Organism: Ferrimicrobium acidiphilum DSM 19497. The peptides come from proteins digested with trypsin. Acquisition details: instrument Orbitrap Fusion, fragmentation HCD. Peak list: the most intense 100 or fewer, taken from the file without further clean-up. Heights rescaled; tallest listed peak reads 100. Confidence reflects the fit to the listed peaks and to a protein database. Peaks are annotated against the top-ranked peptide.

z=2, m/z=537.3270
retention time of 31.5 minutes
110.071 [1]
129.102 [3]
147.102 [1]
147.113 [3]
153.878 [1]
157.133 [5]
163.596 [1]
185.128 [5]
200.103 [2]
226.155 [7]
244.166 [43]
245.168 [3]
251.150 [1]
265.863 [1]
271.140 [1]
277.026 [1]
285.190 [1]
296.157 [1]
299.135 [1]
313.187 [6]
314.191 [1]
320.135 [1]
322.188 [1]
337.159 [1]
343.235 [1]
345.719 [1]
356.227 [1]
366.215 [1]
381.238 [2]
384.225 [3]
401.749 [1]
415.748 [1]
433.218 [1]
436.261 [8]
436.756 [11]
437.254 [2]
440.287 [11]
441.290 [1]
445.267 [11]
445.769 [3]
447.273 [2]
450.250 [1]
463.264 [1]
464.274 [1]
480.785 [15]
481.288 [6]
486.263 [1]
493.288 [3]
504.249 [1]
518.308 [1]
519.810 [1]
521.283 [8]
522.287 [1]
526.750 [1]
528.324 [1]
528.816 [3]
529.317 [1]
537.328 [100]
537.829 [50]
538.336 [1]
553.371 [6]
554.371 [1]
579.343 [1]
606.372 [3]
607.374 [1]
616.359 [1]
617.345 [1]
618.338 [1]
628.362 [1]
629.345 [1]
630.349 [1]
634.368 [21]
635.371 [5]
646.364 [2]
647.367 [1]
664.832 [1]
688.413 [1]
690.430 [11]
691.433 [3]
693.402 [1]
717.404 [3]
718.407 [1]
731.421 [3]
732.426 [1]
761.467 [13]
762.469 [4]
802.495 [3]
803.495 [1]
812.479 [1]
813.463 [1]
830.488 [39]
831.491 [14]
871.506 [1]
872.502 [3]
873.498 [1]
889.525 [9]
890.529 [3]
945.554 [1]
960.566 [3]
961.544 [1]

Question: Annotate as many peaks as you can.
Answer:
147.113 → y1 +K
244.166 → y2 +P
343.235 → y3 +V
440.287 → y4 +P
553.371 → y5 +L
690.430 → y6 +H
345.719 → y6^2+
761.467 → y7 +A
381.238 → y7^2+
889.525 → y8 +Q
445.267 → y8^2+
960.566 → y9 +A
480.785 → y9^2+
185.128 → b2 +LA
313.187 → b3 +Q
384.225 → b4 +A
521.283 → b5 +H
634.368 → b6 +L
731.421 → b7 +P
366.215 → b7^2+
830.488 → b8 +V
415.748 → b8^2+
464.274 → b9^2+ +P
129.102 → y1-H2O
226.155 → y2-H2O
872.502 → y8-NH3
436.756 → y8-NH3^2+
296.157 → b3-NH3
616.359 → b6-H2O
617.345 → b6-NH3
812.479 → b8-H2O
813.463 → b8-NH3
157.133 → a2
285.190 → a3
356.227 → a4
493.288 → a5
606.372 → a6
802.495 → a8
528.324 → precursor-H2O^2+
528.816 → precursor-NH3^2+
537.328 → precursor^2+
200.103 → internal-AQ
251.150 → internal-HL
271.140 → internal-AQA
322.188 → internal-AHL
337.159 → internal-QAH
447.273 → internal-HLPV
450.250 → internal-QAHL
110.071 → H immonium
245.168 → y2 M+1
314.191 → b3 M+1
437.254 → y8-NH3^2+ M+1
441.290 → y4 M+1
445.769 → y8^2+ M+1
481.288 → y9^2+ M+1
522.287 → b5 M+1
529.317 → precursor-NH3^2+ M+1
537.829 → precursor^2+ M+1
538.336 → precursor^2+ M+2
554.371 → y5 M+1
607.374 → a6 M+1
635.371 → b6 M+1
691.433 → y6 M+1
732.426 → b7 M+1
762.469 → y7 M+1
803.495 → a8 M+1
831.491 → b8 M+1
873.498 → y8-NH3 M+1
890.529 → y8 M+1

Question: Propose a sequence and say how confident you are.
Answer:
1) LAQAHLPVPK (99%)

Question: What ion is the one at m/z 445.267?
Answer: You are looking at y8^2+ at m/z 445.267, which corresponds to the last 8 residues (QAHLPVPK), charge 2+.

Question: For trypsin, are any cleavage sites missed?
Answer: No missed sites.

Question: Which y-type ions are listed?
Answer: y1, y2, y3, y4, y5, y6, y7, y8 and y9.

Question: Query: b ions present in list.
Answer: b2, b3, b4, b5, b6, b7, b8 and b9.